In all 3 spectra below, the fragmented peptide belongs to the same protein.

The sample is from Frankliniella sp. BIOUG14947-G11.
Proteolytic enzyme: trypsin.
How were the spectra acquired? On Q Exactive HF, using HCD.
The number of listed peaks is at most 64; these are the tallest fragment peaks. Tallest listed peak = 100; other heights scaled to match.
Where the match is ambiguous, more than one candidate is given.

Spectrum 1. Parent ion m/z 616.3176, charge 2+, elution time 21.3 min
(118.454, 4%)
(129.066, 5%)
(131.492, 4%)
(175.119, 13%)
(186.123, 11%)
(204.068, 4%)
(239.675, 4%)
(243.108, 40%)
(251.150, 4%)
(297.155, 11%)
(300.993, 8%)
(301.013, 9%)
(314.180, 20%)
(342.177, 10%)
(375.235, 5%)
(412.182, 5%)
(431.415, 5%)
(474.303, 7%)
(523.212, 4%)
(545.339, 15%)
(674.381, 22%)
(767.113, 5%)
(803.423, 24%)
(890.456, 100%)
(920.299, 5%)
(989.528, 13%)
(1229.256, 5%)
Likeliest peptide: AGNVSEEAVK[+72.0211]R
Certainty: 0.90
Peak labels:
- y1, 175.119
- y2, 375.235
- y3, 474.303
- y4, 545.339
- y5, 674.381
- y6, 803.423
- y7, 890.456
- y8, 989.528
- b2, 129.066
- b3, 243.108
- b4, 342.177
- b5-NH3, 412.182
- a4, 314.180

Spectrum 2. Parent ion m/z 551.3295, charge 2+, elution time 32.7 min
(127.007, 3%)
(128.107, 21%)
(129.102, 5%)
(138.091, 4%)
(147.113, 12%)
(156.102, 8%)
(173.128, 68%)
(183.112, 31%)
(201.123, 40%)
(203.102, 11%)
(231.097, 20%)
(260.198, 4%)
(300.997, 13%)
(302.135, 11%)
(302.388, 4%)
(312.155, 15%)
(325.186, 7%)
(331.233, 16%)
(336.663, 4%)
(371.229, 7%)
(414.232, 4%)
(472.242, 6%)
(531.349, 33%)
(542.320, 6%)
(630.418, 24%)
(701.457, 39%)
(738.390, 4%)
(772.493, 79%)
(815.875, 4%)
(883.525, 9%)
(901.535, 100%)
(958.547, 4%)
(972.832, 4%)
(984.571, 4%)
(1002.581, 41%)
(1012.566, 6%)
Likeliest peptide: VTEAAVK[+72.0211]ALK
Certainty: 0.90
Peak labels:
- y1, 147.113
- y2, 260.198
- y3, 331.233
- y4, 531.349
- y5, 630.418
- y6, 701.457
- y7, 772.493
- y8, 901.535
- y9, 1002.581
- b2, 201.123
- b5, 472.242
- y1-H2O, 129.102
- y8-H2O, 883.525
- y9-H2O, 984.571
- b2-H2O, 183.112
- b3-H2O, 312.155
- a2, 173.128
- parent-H2O++, 542.320
- TE-CO internal, 203.102
- TE internal, 231.097
- TEA internal, 302.135
- AVK[+72.0211] internal, 371.229

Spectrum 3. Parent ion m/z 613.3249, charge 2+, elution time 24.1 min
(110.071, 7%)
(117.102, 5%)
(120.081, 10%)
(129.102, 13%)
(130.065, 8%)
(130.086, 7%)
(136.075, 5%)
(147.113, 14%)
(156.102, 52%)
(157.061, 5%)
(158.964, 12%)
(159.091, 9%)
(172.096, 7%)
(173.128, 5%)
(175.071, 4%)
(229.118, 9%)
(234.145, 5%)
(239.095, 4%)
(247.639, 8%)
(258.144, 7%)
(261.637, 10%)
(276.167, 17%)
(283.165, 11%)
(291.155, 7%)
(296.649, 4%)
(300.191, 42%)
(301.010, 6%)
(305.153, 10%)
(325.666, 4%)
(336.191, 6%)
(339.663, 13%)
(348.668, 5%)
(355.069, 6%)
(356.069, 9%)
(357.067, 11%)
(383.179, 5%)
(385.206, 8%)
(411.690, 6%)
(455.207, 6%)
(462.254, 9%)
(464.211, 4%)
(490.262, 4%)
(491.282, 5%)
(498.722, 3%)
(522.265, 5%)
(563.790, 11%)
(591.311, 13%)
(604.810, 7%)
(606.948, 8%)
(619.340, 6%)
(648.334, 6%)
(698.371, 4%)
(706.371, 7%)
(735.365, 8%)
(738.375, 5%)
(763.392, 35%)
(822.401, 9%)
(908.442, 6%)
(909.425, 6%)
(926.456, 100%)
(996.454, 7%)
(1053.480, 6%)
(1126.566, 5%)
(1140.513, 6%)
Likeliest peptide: VK[+72.0211]YGSGAGSLSK
Certainty: 0.90
Peak labels:
- y1, 147.113
- y2, 234.145
- y5, 491.282
- y7, 619.340
- y8, 706.371
- y9, 763.392
- y10, 926.456
- y11, 1126.566
- y11++, 563.790
- b2, 300.191
- b7, 735.365
- y1-H2O, 129.102
- y1-NH3, 130.086
- y10-H2O, 908.442
- y10-NH3, 909.425
- b2-NH3, 283.165
- parent-NH3++, 604.810
- GSL internal, 258.144
- Imm-Y, 136.075

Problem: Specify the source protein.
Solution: Cytochrome b-c1 complex subunit 2, mitochondrial (LOC113211548, A0A6J1SWX1, Frankliniella occidentalis).

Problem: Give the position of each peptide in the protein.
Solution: VKYGSGAGSLSK (289-300), VTEAAVKALK (340-349), AGNVSEEAVKR (350-360).

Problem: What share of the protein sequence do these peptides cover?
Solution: The sequence coverage is 33 of 441 residues, equal to 7%.